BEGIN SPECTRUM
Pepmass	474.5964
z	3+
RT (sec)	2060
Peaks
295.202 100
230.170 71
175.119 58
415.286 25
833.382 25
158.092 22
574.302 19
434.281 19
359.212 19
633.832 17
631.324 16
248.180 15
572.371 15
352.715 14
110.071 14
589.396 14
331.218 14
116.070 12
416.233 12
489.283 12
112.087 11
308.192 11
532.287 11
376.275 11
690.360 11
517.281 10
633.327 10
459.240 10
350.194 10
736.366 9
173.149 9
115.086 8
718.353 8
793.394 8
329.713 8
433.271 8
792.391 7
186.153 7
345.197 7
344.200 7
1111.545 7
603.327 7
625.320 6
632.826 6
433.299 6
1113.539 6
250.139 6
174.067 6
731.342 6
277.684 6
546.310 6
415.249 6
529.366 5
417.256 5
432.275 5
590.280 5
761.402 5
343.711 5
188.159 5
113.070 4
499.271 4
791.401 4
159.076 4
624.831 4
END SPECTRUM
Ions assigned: 112.087 [Imm-R-NH3], 158.092 [y1-NH3], 159.076 [int GT], 175.119 [y1], 230.170 [cleaved tag], 295.202 [y3²⁺], 331.218 [a1], 344.200 [y4-NH3²⁺], 352.715 [y4²⁺], 359.212 [b1], 415.286 [int GK(+229.16)], 416.233 [b2], 489.283 [a3], 499.271 [b3-H2O], 517.281 [b3], 532.287 [y9²⁺], 546.310 [a4], 572.371 [y3-NH3], 574.302 [b4], 589.396 [y3], 603.327 [a5], 631.324 [b5], 690.360 [a6], 718.353 [b6], 833.382 [b7]
Best match: (+229.16)-EGTGGSN(+0.98)GK(+229.16)R
Confidence: high, 99%
Competing matches: -
Calculated mass: 1420.7676 Da | Error: -0.2 ppm | Explained intensity: 63% | Backbone bonds with an ion: 8 of 9 | Protein: ATP-dependent RNA helicase DDX42 (DDX42, Q86XP3) | Protein's organism: Homo sapiens | Precursor neutral mass: 1420.767 Da | Order not fixed by the main ion series: G8-K9

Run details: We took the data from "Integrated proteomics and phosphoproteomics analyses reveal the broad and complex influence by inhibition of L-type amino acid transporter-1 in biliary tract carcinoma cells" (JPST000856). Species of origin: Homo sapiens. Experimental condition: strain: HuCCT1; material: biliary tract cancer cells; extract: whole proteome. Digestion: trypsin. The data come from Q Exactive.